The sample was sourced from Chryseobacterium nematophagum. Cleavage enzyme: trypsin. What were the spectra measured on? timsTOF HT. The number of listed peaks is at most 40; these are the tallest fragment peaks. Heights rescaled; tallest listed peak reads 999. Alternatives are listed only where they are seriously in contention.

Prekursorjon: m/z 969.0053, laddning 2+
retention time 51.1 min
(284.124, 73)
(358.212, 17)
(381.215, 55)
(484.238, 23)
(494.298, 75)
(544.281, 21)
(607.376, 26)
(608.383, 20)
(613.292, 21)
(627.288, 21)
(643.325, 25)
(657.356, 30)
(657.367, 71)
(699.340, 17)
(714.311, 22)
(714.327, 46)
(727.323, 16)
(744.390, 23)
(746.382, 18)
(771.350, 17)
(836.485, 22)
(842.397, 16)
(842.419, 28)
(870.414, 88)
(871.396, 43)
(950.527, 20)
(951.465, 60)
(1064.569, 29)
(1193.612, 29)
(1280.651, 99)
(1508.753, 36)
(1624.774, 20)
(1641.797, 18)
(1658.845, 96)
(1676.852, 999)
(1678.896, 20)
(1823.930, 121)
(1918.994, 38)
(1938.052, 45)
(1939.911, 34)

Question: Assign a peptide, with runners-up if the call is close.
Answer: IFPADISENNTQLLSFK
Estimated confidence: high
Also possible: nothing close

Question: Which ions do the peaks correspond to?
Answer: 284.124 internal PAD | 358.212 b3 | 381.215 y3 | 484.238 internal PADIS | 494.298 y4 | 544.281 b5 | 607.376 y5 | 608.383 y5 iso1 | 657.356 b6 | 744.390 b7 | 746.382 y13-NH3²⁺ | 836.485 y7 | 950.527 y8 | 1064.569 y9 | 1193.612 y10 | 1280.651 y11 | 1508.753 y13 | 1658.845 y15-H2O | 1676.852 y15 | 1823.930 y16

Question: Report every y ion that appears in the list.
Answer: y3, y4, y5, y7, y8, y9, y10, y11, y13, y15 and y16.

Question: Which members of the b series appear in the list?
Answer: b3, b5, b6 and b7.

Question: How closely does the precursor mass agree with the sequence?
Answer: With a calculated m/z of 969.0044, the error comes to +1.0 ppm.

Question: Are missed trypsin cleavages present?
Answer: Missed sites: 0.